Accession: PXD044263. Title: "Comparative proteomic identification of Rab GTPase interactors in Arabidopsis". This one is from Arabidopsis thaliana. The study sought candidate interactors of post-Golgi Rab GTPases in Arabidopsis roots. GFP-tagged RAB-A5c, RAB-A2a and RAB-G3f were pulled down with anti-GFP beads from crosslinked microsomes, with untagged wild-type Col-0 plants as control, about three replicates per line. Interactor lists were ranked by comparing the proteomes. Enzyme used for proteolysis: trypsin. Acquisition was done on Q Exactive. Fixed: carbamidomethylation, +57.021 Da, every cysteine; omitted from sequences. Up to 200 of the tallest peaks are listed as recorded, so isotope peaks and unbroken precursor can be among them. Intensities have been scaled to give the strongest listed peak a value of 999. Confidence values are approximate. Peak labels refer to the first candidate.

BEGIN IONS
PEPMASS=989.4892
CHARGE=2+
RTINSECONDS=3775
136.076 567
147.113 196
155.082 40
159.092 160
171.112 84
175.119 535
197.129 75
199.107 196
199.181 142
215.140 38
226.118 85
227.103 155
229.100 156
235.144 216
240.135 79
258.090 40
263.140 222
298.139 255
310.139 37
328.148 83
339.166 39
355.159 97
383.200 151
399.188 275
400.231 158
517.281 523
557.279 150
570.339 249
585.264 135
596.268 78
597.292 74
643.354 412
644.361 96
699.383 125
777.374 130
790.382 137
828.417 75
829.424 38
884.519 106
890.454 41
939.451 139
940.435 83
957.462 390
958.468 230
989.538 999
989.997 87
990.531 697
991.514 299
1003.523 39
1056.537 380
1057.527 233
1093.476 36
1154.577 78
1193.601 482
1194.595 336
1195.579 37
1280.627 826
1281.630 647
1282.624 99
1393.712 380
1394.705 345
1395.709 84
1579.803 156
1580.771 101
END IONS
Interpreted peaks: 175.119: y1 +R, 400.231: y3 +PQ, 570.339: y5 +GL, 699.383: y6 +E, 828.417: y7 +E, 957.462: y8 +E, 1056.537: y9 +V, 1193.601: y10 +H, 597.292: y10 2+, 1280.627: y11 +S, 1393.712: y12 +L, 1579.803: y13 +W, 790.382: y13 2+, 890.454: y15 2+ +EA, 199.107: b2 +TP, 328.148: b3 +E, 399.188: b4 +A, 585.264: b5 +W, 383.200: y3-NH3, 939.451: y8-H2O, 940.435: y8-NH3, 310.139: b3-H2O, 171.112: a2, 226.118: int. PQ, 227.103: int. PE, 298.139: int. PEA, 159.092: imm W, 829.424: y7 13C, 958.468: y8 13C, 1194.595: y10 13C, 1281.630: y11 13C, 1282.624: y11 13C2, 1394.705: y12 13C, 1395.709: y12 13C2
Candidates: {"TPEAWLSHVEEEGLPQR": "confident, 99%"}
Modifications: none
Elemental formula: C87H132N24O29
Matched intensity: 56%
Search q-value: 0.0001
Neutral mass: 1976.964 Da
Order not fixed by the main ion series: T1-P2, G13-L14, P15-Q16